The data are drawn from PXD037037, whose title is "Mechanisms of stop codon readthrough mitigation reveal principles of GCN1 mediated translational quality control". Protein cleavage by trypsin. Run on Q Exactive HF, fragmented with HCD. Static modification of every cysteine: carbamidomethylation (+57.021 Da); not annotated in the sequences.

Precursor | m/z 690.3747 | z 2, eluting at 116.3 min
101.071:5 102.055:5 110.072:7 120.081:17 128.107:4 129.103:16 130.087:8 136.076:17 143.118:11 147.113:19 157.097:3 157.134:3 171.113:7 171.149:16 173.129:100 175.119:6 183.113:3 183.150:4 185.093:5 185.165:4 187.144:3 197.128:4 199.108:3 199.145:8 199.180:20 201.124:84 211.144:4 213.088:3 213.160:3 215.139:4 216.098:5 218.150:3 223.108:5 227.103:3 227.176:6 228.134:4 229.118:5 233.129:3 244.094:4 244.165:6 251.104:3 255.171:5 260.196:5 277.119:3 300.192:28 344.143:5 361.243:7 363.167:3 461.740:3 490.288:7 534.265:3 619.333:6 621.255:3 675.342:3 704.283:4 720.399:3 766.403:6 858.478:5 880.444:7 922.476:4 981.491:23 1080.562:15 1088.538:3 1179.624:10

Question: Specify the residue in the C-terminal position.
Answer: Lysine, symbol K.

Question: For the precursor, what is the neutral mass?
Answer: The neutral mass is 1378.735 Da, from (m/z − 1.00728) × 2.

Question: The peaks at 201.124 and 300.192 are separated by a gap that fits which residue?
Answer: The separation is 99.068, consistent with valine (V) at residue mass 99.068.

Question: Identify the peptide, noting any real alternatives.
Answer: SIVVTNFEETIK
Confidence: very strong, 99%

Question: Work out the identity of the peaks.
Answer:
ion	m/z
a2	173.129
b2	201.124
b3	300.192
y8	981.491
y1	147.113
imm. F	120.081
y1-H2O	129.103
internal-VV-CO	171.149
y9	1080.562
y10	1179.624
internal-VV	199.145
y1-NH3	130.087
y7	880.444
y4	490.288
y3	361.243
y5	619.333
y6	766.403
imm. E	102.055
y2	260.196
internal-TN	216.098
internal-IV-CO	185.165
internal-TI	215.139
internal-TI-H2O	197.128
internal-FE	277.119
internal-TI-CO	187.144
b2-H2O	183.113
internal-TNF	363.167
internal-IV	213.160

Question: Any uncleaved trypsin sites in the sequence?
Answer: Count: 0.

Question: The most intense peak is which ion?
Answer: m/z 173.129 = a2; the first 2 residues (SI), charge 1+, minus CO.